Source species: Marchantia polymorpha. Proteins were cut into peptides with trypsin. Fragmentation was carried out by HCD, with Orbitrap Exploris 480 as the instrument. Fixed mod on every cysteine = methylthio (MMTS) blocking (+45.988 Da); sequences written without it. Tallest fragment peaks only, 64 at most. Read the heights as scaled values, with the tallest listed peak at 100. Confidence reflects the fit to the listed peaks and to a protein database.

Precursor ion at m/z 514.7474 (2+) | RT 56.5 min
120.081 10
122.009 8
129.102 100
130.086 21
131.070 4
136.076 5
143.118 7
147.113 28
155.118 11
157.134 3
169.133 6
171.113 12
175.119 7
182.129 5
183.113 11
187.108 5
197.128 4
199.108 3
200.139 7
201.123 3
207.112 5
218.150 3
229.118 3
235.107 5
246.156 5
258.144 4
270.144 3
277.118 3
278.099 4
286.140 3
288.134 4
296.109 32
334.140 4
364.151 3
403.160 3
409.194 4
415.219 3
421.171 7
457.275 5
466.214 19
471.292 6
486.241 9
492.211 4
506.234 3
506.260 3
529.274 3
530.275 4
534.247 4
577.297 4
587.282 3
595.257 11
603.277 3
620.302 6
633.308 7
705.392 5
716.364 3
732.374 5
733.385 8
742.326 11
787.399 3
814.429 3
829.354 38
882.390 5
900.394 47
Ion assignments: y1 +K 147.11, y2 +C 296.11, y3 +L 409.19, y4 +G 466.21, y5 +E 595.26, y6 +F 742.33, y7 +S 829.35, y8 +A 900.39, b2 +KA 200.14, b6 620.30, b7 +L 733.39, b8 +C 882.39, y1-H2O 129.10, y1-NH3 130.09, y2-H2O 278.10, b2-H2O 182.13, b2-NH3 183.11, b3-NH3 270.14, b6-NH3 603.28, b7-NH3 716.36, a7 705.39, precursor-NH3^2+ 506.23, int GL-CO 143.12, int GL 171.11, int SF-CO 207.11, int SF 235.11, int FE 277.12, int FEG 334.14, int SFE 364.15, int SFEG 421.17, imm. F 120.08
Sequence: KASFEGLCK
Probability correct: 0.99
PTMs: only the fixed ones
Molecular formula: C44H73N11O13S2
Monoisotopic mass: 1027.4831 Da
Precursor mass error: -2.7 ppm
Matched intensity: 74%
Backbone bonds with an ion: 8 of 8
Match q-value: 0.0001
Neutral mass: 1027.480 Da
Order not shown by the fragments: none